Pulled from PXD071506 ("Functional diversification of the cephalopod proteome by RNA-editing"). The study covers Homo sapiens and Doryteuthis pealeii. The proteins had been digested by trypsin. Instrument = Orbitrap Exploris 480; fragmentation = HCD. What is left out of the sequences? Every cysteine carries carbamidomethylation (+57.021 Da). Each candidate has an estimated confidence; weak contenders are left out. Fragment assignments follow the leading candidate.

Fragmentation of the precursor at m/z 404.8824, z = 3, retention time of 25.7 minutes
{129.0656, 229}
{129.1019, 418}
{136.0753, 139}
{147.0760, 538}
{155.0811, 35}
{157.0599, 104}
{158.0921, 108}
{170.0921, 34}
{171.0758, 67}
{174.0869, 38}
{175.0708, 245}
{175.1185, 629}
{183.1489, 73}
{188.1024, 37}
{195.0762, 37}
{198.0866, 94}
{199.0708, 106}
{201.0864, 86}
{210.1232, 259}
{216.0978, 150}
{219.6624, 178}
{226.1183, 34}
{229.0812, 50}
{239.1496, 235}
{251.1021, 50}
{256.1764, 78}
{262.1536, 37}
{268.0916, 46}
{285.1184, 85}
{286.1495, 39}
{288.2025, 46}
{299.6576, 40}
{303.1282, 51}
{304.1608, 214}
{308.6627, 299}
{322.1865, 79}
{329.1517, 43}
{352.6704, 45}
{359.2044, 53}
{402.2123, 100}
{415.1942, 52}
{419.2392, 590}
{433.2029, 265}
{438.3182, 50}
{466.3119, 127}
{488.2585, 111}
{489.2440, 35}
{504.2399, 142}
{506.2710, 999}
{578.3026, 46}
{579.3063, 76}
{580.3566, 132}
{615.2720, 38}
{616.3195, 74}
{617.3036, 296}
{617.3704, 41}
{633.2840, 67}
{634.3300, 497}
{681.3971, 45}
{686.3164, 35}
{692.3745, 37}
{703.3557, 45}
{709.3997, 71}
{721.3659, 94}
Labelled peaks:
ion	m/z
y_1	175.1185
y_3	433.2029
b_2-NH3	239.1496
y_2	304.1608
y_4	504.2399
b_5	580.3566
b_4	466.3119
y_1-NH3	158.0921
b_2	256.1764
b_6	709.3997
y_5	633.2840
y_3-H2O	415.1942
a_4	438.3182
y_2-H2O	286.1495
y_5-H2O	615.2720
b_6-NH3	692.3745
Candidates:
#1 VRPLNEAEER - very strong
PTMs: none
Calculated monoisotopic mass: 1211.6258 Da
Mass error: -0.4 ppm
Bonds covered: 7 of 9
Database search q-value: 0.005
Protein: Kinesin heavy chain (P21613)
Neutral mass: 1211.625 Da